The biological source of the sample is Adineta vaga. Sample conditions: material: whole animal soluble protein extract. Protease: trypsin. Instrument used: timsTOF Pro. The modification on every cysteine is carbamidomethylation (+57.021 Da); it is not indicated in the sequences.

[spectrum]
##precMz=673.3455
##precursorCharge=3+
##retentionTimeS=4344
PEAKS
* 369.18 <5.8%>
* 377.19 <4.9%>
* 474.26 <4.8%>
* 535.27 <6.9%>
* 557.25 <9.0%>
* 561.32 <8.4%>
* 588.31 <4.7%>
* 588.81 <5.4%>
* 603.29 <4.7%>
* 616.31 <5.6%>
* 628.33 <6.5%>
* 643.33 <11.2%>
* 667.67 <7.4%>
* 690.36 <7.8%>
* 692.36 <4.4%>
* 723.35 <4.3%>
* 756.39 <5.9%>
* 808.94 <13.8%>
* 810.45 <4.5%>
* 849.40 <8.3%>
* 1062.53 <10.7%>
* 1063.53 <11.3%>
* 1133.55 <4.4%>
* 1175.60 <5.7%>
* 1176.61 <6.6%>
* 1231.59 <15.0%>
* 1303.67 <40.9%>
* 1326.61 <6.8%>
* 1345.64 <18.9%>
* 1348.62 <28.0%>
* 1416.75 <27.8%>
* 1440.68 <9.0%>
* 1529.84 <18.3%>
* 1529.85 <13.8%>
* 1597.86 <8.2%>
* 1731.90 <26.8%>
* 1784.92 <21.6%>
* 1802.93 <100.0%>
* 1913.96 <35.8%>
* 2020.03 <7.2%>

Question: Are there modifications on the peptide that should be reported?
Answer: No modifications to list.

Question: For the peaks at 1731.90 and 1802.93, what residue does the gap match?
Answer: It works out to 71.03, which fits alanine (A) (residue mass 71.04).

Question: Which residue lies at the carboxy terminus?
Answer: That is arginine (R).

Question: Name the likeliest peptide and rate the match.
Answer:
  SQADSLLQIDEKELAAMR: 0.99

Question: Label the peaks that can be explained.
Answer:
377.19,y3
474.26,y8²⁺
561.32,y5
588.31,y10²⁺
588.81,y10²⁺ 13C
643.33,y11-H2O²⁺
667.67,parent-NH3³⁺
690.36,y6
808.94,y14²⁺
1062.53,y9
1063.53,y9 13C
1175.60,y10
1176.61,y10 13C
1303.67,y11
1416.75,y12
1440.68,b13-NH3
1529.84,y13
1731.90,y15
1784.92,y16-H2O
1802.93,y16
1913.96,y17-NH3

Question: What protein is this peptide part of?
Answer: Nucleolar protein 58 (EDS130_LOCUS32177, A0A815FWH5, Adineta ricciae), residues 122 to 139 (other genes whose proteins hold it: 18).

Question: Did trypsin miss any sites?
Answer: No cut occurred after K12, so the count is 1.

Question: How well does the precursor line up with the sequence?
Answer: Expected m/z 673.3456; deviation -0.2 ppm.

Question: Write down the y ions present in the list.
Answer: y3, y5, y6, y8, y9, y10, y11, y12, y13, y14, y15 and y16.